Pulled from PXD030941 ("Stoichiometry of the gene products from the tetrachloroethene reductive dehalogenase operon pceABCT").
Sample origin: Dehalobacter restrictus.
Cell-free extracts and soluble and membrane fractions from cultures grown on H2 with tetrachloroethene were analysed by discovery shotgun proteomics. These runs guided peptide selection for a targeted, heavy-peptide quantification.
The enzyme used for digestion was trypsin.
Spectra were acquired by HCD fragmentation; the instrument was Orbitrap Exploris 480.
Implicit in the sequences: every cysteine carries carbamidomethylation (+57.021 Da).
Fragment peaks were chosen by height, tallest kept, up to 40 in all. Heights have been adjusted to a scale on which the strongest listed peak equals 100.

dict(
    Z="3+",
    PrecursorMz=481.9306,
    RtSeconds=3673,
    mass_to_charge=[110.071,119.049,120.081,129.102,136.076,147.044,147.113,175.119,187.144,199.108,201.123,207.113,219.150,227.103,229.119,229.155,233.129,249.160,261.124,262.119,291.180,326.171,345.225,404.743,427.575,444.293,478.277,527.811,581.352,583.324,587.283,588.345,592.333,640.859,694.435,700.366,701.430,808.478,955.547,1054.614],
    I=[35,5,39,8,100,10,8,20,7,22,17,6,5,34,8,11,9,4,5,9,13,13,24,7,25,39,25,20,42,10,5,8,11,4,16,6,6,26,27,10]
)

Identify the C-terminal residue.
Arginine, symbol R.

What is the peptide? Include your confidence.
{"YPEVFNLHVAVR": "99%"}

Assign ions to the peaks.
136.076 imm. Y | 581.352 y_5 | 120.081 imm. F | 444.293 y_4 | 110.071 imm. H | 227.103 internal-PE | 955.547 y_8 | 808.478 y_7 | 478.277 y_8^2 | 427.575 y_11^3 | 345.225 y_3 | 199.108 internal-PE-28 | 175.119 y_1 | 527.811 y_9^2 | 201.123 internal-EV-28 | 694.435 y_6 | 291.180 y_5^2 | 326.171 internal-PEV | 592.333 y_10^2 | 1054.614 y_9 | 583.324 y_10-18^2 | 262.119 internal-FN | 233.129 a_2 | 229.119 internal-EV | 404.743 y_7^2 | 700.366 internal-PEVFNL | 261.124 b_2 | 587.283 internal-PEVFN | 640.859 y_11^2